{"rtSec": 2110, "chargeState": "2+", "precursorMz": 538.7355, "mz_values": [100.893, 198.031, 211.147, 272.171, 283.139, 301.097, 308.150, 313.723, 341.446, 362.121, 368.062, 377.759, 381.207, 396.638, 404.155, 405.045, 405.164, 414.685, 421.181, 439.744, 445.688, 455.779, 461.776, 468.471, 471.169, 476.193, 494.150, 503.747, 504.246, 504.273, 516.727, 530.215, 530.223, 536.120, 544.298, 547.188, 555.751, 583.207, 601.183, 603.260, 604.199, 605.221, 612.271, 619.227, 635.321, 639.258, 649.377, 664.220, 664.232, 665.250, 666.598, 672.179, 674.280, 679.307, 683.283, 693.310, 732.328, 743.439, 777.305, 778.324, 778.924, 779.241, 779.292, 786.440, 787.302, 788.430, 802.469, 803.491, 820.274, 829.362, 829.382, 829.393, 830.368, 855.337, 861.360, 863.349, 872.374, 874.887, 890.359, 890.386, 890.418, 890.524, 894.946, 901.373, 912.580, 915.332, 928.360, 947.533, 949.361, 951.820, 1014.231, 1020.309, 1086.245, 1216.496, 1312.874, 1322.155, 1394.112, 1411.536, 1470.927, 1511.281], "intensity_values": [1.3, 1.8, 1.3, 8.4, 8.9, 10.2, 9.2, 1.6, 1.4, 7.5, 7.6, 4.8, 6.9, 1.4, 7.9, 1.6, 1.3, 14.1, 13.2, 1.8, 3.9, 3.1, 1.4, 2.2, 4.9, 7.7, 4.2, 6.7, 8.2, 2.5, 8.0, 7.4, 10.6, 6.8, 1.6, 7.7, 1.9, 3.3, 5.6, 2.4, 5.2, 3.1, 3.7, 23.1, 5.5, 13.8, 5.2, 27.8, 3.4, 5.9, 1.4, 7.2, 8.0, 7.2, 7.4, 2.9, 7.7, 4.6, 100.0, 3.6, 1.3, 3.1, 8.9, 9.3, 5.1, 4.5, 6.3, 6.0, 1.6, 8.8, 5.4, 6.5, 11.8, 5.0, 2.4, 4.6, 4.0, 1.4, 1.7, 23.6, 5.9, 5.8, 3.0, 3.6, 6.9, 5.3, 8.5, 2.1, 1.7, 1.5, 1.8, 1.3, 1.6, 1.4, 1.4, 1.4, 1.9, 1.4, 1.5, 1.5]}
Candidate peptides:
#1 WLLY(ph)NC(cam)K 90%
Elemental formula: C47H70N11O14PS; Calculated monoisotopic mass: 1075.4562 Da; Precursor error: +0.2 ppm; Intensity explained: 31%; Backbone bonds with an ion: 4 of 6; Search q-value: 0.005; Observed mass: 1075.456 Da; Order taken from the database: N5-K7
Identified fragments:
| m/z | ion |
|---|---|
| 272.171 | a2 |
| 404.155 | y3-17 |
| 421.181 | y3 |
| 445.688 | y6(2+) |
| 530.223 | precursor-17(2+) |
| 664.220 | y4 |
| 777.305 | y5 |
| 890.386 | y6 |

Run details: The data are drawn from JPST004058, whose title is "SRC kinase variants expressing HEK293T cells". The biological source of the sample is Homo sapiens. Sample conditions: strain: HEK293T; material: cell lysate; extract: TiO2 phosphopeptide enrichment. The sample was digested using trypsin.